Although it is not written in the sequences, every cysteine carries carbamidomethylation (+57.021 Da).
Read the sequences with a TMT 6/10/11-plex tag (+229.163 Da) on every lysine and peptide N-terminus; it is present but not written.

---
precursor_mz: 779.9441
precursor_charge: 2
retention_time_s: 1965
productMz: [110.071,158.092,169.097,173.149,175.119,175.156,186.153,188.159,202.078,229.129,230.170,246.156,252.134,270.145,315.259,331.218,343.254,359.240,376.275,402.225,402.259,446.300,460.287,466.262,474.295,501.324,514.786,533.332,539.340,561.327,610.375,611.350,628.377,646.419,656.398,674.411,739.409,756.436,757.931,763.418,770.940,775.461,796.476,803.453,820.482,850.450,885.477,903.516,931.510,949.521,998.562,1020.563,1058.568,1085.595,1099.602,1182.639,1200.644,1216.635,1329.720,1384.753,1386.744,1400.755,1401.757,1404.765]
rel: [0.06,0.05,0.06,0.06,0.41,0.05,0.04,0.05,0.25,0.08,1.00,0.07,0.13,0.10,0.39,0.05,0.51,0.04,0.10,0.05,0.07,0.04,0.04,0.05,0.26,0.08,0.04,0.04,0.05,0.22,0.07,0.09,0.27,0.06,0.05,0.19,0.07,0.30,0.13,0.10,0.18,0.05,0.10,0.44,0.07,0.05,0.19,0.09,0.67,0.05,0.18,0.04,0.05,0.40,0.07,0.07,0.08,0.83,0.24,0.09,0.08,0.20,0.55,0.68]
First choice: IMSLEQPATIAR
Conf.: 99%
Other candidates: n/a
Modifications: only the fixed ones
Molecular formula: C65[13C]4H120N17[15N]O20S
Error: -1.0 ppm
Bonds covered: 10 of 11
Precursor neutral mass: 1557.874 Da
Peak labels: 230.170 intact tag, 1216.635 y11, 931.510 b6, 343.254 b1, 803.453 b5, 175.119 y1, 1085.595 y10, 315.259 a1, 756.436 y7, 628.377 y6, 474.295 b2, 561.327 b3, 674.411 b4, 885.477 y8, 770.940 precursor-H2O++, 998.562 y9, 252.134 internal PAT-H2O, 270.145 internal PAT, 903.516 a6, 611.350 y6-NH3, 1200.644 b9, 229.129 y2-NH3, 246.156 y2, 1182.639 b9-H2O, 739.409 y7-NH3, 1099.602 b8, 169.097 internal PA, 646.419 a4, 158.092 y1-NH3, 775.461 a5, 656.398 b4-H2O, 359.240 y3, 446.300 a2, 533.332 a3, 460.287 y4

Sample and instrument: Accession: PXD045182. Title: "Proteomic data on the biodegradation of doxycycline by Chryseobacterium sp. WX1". Source organism: Chryseobacterium sp. P567. Sample details: strain: WX1; material: cells; time: 24 h; medium: doxycycline degradation medium. Enzyme used for proteolysis: trypsin. Fragmentation: HCD; instrument: Orbitrap Exploris 480.